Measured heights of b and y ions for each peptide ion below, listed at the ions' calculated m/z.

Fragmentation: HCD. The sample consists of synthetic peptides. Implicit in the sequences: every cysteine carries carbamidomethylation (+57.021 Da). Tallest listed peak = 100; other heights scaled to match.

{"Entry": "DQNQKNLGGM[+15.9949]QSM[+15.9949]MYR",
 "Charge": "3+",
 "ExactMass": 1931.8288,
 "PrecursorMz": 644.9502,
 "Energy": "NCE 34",
 "data": [[175.119,100,"y1+"],[244.093,71,"b2+"],[338.182,29,"y2+"],[358.136,13,"b3+"],[469.223,25,"y3+"],[486.194,15,"b4+"],[614.289,13,"b5+"],[616.258,17,"y4+"],[703.290,41,"y5+"],[724.328,13,"y12++"],[728.332,18,"b6+"],[788.357,7,"y13++"],[831.349,27,"y6+"],[845.379,8,"y14++"],[1092.427,9,"y9+"]]}

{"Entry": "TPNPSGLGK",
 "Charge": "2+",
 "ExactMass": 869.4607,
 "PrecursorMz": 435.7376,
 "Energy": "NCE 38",
 "data": [[147.113,22,"y1+"],[199.108,24,"b2+"],[204.134,35,"y2+"],[279.666,10,"y6++"],[313.151,4,"b3+"],[317.218,11,"y3+"],[374.240,18,"y4+"],[385.214,14,"y8++"],[461.272,16,"y5+"],[558.325,100,"y6+"],[672.367,25,"y7+"],[769.420,6,"y8+"]]}

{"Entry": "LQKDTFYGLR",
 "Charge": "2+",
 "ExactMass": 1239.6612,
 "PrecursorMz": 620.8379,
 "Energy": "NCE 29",
 "data": [[175.119,11,"y1+"],[242.150,40,"b2+"],[345.224,8,"y3+"],[485.272,8,"b4+"],[500.267,53,"y8++"],[508.288,13,"y4+"],[564.296,11,"y9++"],[586.320,1,"b5+"],[655.356,15,"y5+"],[756.404,34,"y6+"],[871.431,68,"y7+"],[999.526,100,"y8+"],[1127.584,2,"y9+"]]}

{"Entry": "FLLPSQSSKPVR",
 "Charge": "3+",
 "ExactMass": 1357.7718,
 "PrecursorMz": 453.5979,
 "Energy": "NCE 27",
 "data": [[175.119,2,"y1+"],[186.124,1,"y3++"],[261.160,25,"b2+"],[274.187,1,"y2+"],[293.687,1,"y5++"],[337.203,1,"y6++"],[371.240,4,"y3+"],[374.244,1,"b3+"],[401.233,3,"y7++"],[444.749,9,"y8++"],[493.275,100,"y9++"],[499.335,1,"y4+"],[549.817,58,"y10++"],[586.367,3,"y5+"],[606.359,4,"y11++"],[673.399,5,"y6+"],[801.458,3,"y7+"],[888.490,5,"y8+"],[985.543,2,"y9+"]]}

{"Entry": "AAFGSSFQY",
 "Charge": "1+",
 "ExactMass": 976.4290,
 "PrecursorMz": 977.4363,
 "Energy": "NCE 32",
 "data": [[143.081,22,"b2+"],[182.081,19,"y1+"],[290.150,73,"b3+"],[310.140,95,"y2+"],[347.171,100,"b4+"],[434.203,43,"b5+"],[457.208,36,"y3+"],[521.235,37,"b6+"],[544.240,5,"y4+"],[631.272,8,"y5+"],[668.304,16,"b7+"],[688.294,4,"y6+"],[796.362,7,"b8+"],[835.362,7,"y7+"]]}

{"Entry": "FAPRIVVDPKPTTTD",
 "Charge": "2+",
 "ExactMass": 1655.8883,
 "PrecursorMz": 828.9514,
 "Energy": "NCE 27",
 "data": [[219.113,1,"b2+"],[235.092,1,"y2+"],[336.140,1,"y3+"],[472.267,1,"b4+"],[534.241,29,"y5+"],[610.861,1,"b11++"],[661.385,1,"b12++"],[662.336,1,"y6+"],[684.419,2,"b6+"],[711.909,2,"b13++"],[719.899,2,"y13++"],[759.388,71,"y7+"],[762.433,3,"b14++"],[783.488,5,"b7+"],[874.415,1,"y8+"],[898.515,100,"b8+"],[1123.662,15,"b10+"]]}

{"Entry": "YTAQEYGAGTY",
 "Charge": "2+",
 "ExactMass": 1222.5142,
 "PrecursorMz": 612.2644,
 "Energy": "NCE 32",
 "data": [[182.081,85,"y1+"],[265.118,100,"b2+"],[283.129,14,"y2+"],[336.155,2,"b3+"],[340.150,3,"y3+"],[464.214,6,"b4+"],[468.209,2,"y5+"],[593.257,6,"b5+"],[631.272,3,"y6+"],[756.320,2,"b6+"],[760.315,2,"y7+"],[813.341,3,"b7+"],[884.378,1,"b8+"],[941.400,4,"b9+"],[1042.448,7,"b10+"],[1060.458,4,"y10+"]]}

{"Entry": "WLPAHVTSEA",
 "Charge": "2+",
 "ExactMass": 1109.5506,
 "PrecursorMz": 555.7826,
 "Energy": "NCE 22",
 "data": [[219.098,2,"y2+"],[300.171,47,"b2+"],[306.130,3,"y3+"],[406.201,16,"y8++"],[407.177,2,"y4+"],[462.743,2,"y9++"],[468.261,1,"b4+"],[511.259,12,"b9++"],[643.305,2,"y6+"],[704.388,3,"b6+"],[714.342,2,"y7+"],[805.436,2,"b7+"],[811.394,100,"y8+"],[924.479,4,"y9+"],[1021.510,1,"b9+"]]}